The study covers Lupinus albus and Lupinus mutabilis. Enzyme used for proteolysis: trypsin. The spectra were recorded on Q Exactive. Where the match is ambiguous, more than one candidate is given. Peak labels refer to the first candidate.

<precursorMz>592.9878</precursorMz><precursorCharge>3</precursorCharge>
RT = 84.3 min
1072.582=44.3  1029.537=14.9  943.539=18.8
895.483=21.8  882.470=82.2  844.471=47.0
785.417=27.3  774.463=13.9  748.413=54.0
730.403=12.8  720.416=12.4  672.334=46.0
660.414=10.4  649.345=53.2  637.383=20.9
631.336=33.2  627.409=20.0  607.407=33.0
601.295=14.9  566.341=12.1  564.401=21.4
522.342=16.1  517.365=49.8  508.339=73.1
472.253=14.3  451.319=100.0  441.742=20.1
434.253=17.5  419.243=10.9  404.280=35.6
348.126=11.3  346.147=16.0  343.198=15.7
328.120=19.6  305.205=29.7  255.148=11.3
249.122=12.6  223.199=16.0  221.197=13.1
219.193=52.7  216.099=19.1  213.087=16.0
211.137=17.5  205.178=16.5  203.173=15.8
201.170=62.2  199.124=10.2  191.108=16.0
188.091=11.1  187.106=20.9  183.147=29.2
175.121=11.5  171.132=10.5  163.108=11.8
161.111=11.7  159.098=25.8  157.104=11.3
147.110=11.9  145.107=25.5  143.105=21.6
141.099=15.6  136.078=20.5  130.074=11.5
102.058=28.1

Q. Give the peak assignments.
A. 175.12 y1 +R; 472.25 y4 +EAP; 601.30 y5 +E; 672.33 y6 +A; 785.42 y7 +L; 882.47 y8 +P; 441.74 y8++; 1029.54 y9 +F; 649.35 b4; 748.41 b5 +V; 895.48 b6 +F; 255.15 y2-NH3; 631.34 b4-H2O; 730.40 b5-H2O; 720.42 a5

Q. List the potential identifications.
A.
1. [iTRAQ8plex]-GGETVFPLAEEAPR | 0.99
Further peaks fit a co-eluting peptide: [iTRAQ8plex]-VLPDDVEVVGK[iTRAQ8plex] (3+, m/z 593.35): 451.32 y1; 508.34 y2; 517.37 b2; 607.41 y3; 844.47 b5; 943.54 b6; 1072.58 b7